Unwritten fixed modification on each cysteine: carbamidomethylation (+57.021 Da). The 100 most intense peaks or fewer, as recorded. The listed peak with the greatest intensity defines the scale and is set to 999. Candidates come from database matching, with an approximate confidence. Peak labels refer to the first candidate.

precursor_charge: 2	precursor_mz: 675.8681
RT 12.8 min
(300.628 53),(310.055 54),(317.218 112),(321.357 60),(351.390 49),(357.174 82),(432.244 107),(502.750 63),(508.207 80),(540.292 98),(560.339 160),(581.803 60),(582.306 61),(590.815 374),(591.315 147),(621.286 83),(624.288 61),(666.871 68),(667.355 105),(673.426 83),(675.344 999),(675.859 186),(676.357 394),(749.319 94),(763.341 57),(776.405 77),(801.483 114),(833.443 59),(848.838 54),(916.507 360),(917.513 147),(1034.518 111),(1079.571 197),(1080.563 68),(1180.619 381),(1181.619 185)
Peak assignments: 317.218: y3, 432.244: y4, 560.339: y5, 673.426: y6, 801.483: y7, 916.507: y8, 1079.571: y9, 540.292: y9++, 1180.619: y10, 590.815: y10++, 1034.518: b9, 581.803: y10-H2O++, 582.306: y10-NH3++, 666.871: parent-H2O++, 667.355: parent-NH3++, 357.174: internal DQI, 508.207: internal TYDQ, 591.315: y10++ M+1, 917.513: y8 M+1, 1181.619: y10 M+1
Candidate: AVTYDQIKDAVK - 99%
Formula: C60H99N15O20
Error: +1.9 ppm
Cleavages seen: 8 of 11
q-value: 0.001
Precursor neutral mass: 1349.722 Da
Order taken from the database: A1-V2, A10-K12

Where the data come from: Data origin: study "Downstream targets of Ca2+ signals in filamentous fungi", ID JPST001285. The sample: organism: Aspergillus nidulans. The digestion used trypsin. The spectra come from Q Exactive, and fragmentation was by HCD.